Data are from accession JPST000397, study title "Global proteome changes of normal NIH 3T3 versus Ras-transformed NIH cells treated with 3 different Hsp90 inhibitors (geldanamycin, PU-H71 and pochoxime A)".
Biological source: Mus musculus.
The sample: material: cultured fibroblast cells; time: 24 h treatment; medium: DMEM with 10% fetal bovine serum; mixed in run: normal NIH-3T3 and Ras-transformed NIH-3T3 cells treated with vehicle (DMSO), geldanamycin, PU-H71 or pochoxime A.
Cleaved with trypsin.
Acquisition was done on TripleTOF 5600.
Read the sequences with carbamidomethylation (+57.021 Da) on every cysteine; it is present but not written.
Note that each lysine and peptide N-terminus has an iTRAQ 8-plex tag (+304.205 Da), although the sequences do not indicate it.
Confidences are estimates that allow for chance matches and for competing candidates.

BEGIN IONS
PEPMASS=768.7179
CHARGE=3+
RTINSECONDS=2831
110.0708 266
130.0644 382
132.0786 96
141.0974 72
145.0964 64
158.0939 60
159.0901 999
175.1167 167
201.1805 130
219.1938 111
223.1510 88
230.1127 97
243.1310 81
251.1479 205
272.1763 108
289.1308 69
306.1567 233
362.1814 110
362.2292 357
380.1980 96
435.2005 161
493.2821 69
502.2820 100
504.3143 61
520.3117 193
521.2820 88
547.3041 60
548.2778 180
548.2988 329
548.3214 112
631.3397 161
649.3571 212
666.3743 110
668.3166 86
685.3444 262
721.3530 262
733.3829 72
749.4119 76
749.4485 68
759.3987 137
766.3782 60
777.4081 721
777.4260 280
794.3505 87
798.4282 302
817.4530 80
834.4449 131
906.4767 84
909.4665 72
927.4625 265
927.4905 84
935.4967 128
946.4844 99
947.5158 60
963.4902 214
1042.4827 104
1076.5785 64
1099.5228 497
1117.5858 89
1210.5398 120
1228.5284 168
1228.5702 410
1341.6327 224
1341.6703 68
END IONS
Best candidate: GWTQWIEGDELHLEMR, 0.99
Precursor error: +0.3 ppm
Intensity explained: 62%
Species: Mus musculus
Precursor neutral mass: 2303.132 Da
Interpreted peaks:
mz,ion
175.1167,y1
306.1567,y2
435.2005,y3
548.2778,y4
685.3444,y5
798.4282,y6
927.4625,y7
1042.4827,y8
1099.5228,y9
1228.5702,y10
1341.6327,y11
362.2292,b1
548.3214,b2
649.3571,b3
777.4260,b4
963.4902,b5
1076.5785,b6
158.0939,y1-NH3
289.1308,y2-NH3
668.3166,y5-NH3
909.4665,y7-H2O
1210.5398,y10-H2O
631.3397,b3-H2O
759.3987,b4-H2O
946.4844,b5-NH3
520.3117,a2
935.4967,a5
230.1127,internal TQ
243.1310,internal IE
251.1479,internal LH
110.0708,imm. H
159.0901,imm. W